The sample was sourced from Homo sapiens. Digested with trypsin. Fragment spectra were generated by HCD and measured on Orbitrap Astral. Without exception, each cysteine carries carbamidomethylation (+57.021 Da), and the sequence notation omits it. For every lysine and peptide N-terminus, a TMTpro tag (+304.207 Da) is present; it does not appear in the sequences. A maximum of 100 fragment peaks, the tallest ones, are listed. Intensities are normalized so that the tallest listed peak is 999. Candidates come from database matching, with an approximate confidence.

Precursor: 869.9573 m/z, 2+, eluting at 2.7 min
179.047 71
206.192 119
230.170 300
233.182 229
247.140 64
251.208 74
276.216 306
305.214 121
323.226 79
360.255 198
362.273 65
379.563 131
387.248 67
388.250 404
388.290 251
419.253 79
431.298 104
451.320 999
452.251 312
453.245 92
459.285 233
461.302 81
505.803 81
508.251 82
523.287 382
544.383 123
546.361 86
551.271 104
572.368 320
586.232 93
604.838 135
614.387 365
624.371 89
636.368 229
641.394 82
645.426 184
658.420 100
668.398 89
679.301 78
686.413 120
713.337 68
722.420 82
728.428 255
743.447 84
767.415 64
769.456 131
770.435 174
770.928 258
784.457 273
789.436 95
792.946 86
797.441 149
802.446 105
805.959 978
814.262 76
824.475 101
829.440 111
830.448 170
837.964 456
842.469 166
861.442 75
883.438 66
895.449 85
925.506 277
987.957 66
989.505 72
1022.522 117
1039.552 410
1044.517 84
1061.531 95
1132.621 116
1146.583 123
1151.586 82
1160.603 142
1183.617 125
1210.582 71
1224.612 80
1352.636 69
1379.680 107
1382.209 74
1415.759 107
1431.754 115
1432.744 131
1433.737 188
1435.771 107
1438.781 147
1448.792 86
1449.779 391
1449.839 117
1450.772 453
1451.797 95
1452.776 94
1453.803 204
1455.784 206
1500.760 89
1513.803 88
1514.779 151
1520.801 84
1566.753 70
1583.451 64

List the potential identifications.
M(ox)ALNM(ox)NNYK
Reliability: secure

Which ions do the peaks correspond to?
451.320 is y1, 837.964 is p-CH4SO^2+, 1039.552 is y6-CH4SO, 523.287 is b2, 614.387 is y2, 452.251 is b1, 925.506 is y5-CH4SO, 728.428 is y3, 636.368 is b3, 842.469 is y4, 305.214 is intact tag, 686.413 is b4-CH4SO, 1061.531 is b7-CH4SO, 861.442 is p-NH3^2+, 989.505 is y5

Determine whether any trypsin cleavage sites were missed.
Zero.